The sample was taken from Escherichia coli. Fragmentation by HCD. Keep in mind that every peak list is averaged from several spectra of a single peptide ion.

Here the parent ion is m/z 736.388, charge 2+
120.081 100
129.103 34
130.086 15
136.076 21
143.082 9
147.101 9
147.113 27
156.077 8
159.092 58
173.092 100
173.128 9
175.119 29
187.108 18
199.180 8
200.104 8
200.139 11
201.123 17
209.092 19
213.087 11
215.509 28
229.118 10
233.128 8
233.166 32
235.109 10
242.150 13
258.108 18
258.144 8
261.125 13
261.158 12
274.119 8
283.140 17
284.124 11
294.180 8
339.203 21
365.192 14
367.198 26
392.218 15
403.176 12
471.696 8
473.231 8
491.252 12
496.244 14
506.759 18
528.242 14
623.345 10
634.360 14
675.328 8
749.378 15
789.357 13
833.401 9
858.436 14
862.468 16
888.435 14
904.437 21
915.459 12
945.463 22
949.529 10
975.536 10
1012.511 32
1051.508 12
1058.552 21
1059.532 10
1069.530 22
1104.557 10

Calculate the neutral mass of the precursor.
A neutral mass of 1470.761 Da follows from (m/z − 1.00728) × 2.

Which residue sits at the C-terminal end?
Glycine (G)

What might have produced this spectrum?
VHQYFNVGLIQPG 99%

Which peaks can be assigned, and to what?
| m/z | ion |
|---|---|
| 173.09 | y2 |
| 365.19 | b3 |
| 528.24 | b4 |
| 675.33 | b5 |
| 789.36 | b6 |
| 888.44 | b7 |
| 945.46 | b8 |
| 473.23 | b8^2+ |
| 1058.55 | b9 |
| 283.14 | y3-18 |
| 284.12 | y3-17 |
| 339.20 | internal IQP |
| 120.08 | imm(F) |
| 136.08 | imm(Y) |

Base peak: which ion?
The peak at m/z 120.081 belongs to imm(F), i.e. the immonium ion of phenylalanine.

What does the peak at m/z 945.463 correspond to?
The signal at m/z 945.463 corresponds to b8, namely the first 8 residues (VHQYFNVG), charge 1+.

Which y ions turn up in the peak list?
y2.